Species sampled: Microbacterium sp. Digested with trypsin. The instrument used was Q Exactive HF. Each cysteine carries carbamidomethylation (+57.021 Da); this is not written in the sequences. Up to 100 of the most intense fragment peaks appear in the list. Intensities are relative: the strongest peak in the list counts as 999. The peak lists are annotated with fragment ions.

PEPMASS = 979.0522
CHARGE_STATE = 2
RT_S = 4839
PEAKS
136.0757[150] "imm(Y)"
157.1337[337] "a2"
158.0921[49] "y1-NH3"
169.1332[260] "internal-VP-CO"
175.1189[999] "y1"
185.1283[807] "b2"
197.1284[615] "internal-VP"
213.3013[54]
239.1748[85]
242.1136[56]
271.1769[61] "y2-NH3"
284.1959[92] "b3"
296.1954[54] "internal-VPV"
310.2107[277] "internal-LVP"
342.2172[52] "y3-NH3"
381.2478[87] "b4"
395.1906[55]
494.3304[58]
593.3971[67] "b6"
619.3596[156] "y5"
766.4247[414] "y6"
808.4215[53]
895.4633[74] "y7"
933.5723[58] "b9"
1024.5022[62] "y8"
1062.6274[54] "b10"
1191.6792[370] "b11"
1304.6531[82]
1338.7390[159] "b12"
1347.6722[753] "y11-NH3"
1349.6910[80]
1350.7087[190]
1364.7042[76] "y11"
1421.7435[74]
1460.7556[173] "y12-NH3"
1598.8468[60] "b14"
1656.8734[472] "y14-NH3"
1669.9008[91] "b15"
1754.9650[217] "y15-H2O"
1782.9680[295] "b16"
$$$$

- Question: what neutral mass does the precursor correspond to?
  1956.090 Da, where the mass equals 2 times (m/z − 1.00728).

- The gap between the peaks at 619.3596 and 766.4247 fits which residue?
  The gap equals 147.0651 and corresponds to phenylalanine (F), which has a residue mass of 147.0684.

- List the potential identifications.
  ALVPVLPSREEFPYAIR (99%)